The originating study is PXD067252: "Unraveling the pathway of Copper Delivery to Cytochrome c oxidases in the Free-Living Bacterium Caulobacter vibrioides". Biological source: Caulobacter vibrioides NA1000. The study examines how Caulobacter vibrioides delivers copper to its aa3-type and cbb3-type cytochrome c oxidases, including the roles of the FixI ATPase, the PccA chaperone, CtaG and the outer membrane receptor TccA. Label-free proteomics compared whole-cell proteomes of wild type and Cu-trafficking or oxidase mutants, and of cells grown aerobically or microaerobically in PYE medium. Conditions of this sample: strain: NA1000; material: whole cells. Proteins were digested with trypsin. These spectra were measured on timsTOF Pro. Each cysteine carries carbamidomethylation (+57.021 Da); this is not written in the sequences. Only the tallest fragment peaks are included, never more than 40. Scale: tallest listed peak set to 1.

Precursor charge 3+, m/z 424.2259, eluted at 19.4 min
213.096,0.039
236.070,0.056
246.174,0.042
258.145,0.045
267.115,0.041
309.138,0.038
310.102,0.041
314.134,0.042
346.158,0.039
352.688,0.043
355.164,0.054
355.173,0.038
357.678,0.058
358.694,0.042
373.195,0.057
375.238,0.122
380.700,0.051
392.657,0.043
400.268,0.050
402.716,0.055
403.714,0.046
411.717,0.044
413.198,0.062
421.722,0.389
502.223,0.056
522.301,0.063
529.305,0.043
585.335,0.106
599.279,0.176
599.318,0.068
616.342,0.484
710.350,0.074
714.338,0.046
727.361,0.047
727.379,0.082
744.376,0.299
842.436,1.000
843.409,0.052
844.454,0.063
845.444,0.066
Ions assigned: 842.436 [y7+], 616.342 [y5+], 421.722 [y7++], 599.279 [int. PESER], 727.379 [y6-H2O+], 599.318 [y5-NH3+], 373.195 [y6++], 502.223 [int. ESER], 400.268 [y3+], 529.305 [y4+], 314.134 [int. PES]
Candidate peptides:
1. LSDIPESERPK 0.99
Formula: C54H91N15O20
Calculated monoisotopic mass: 1269.6565 Da
Matched intensity: 57%
Cleavages seen: 5 of 10
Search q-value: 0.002
From protein: peptidylprolyl isomerase (CCNA_01654, A0A0H3C747)
Peptide ends: one end was not made by the enzyme